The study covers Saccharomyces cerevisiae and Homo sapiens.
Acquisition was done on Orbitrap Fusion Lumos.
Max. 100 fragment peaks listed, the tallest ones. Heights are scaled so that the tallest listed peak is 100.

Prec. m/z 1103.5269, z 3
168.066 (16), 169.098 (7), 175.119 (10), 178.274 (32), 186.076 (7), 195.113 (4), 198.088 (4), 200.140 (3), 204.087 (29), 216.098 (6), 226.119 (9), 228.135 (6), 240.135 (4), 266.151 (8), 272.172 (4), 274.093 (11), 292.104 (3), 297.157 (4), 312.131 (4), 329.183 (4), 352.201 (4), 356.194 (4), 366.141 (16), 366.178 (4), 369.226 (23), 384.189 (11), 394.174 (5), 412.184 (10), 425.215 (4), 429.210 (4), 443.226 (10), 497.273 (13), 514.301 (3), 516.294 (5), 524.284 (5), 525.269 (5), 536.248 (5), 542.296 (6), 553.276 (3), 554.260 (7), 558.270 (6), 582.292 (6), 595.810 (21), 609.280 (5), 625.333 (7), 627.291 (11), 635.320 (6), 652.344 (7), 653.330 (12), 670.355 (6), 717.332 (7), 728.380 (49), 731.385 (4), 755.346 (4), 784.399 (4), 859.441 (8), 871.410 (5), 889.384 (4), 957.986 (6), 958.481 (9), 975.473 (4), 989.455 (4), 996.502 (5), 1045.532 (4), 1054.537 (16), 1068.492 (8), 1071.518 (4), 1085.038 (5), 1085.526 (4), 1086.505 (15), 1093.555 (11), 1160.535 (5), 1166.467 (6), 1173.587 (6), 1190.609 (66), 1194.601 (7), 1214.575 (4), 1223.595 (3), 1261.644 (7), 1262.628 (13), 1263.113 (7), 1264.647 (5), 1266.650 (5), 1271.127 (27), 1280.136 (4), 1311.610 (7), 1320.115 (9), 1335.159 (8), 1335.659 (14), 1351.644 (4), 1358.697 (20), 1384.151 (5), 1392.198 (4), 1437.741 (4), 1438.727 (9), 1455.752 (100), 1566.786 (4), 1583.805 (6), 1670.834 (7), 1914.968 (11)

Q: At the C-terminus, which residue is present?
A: Arginine, written R.

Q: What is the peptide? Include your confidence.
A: VGGTNLGAPGAFGQS[Phospho]PFSQPPAPPHQNTFPPR (confidence 0.99)

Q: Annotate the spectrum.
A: {"int. AP": 169.098, "y1": 175.119, "int. PP": 195.113, "int. TN-H2O": 198.088, "int. NL-CO": 200.140, "int. TN": 216.098, "int. QP": 226.119, "int. NL": 228.135, "int. PPA": 266.151, "y2": 272.172, "b4-H2O": 297.157, "int. TNL": 329.183, "y3-NH3": 352.201, "int. NLGA": 356.194, "y3": 369.226, "b5-NH3": 412.184, "b5": 429.210, "int. TFPP": 443.226, "a6": 514.301, "y4": 516.294, "b6-H2O": 524.284, "b6-NH3": 525.269, "b6": 542.296, "int. PGAFGQ": 558.270, "b7-NH3": 582.292, "y10++": 595.810, "b8-H2O": 652.344, "b8-NH3": 653.330, "b8": 670.355, "y13++": 728.380, "y6": 731.385, "y7": 859.441, "y17++": 957.986, "y17++ isotope": 958.481, "y8": 996.502, "y20-H3PO4++": 1085.038, "y20-H3PO4++ isotope": 1085.526, "y9": 1093.555, "y10-NH3": 1173.587, "y10": 1190.609, "y11": 1261.644, "y24-H3PO4++": 1271.127, "y24-NH3++": 1311.610, "y24++": 1320.115, "y26-H3PO4++": 1335.159, "y26-H3PO4++ isotope": 1335.659, "y12": 1358.697, "y26++": 1384.151, "y13-H2O": 1437.741, "y13-NH3": 1438.727, "y13": 1455.752, "y14-NH3": 1566.786, "y14": 1583.805, "y15": 1670.834, "y17": 1914.968}

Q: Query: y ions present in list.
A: y1, y2, y3, y4, y6, y7, y8, y9, y10, y11, y12, y13, y14, y15, y17, y24 and y26.

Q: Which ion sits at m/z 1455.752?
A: The ion at m/z 1455.752 is y13, corresponding to the last 13 residues (PPAPPHQNTFPPR), charge 1+.

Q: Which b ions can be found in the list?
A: b5, b6 and b8.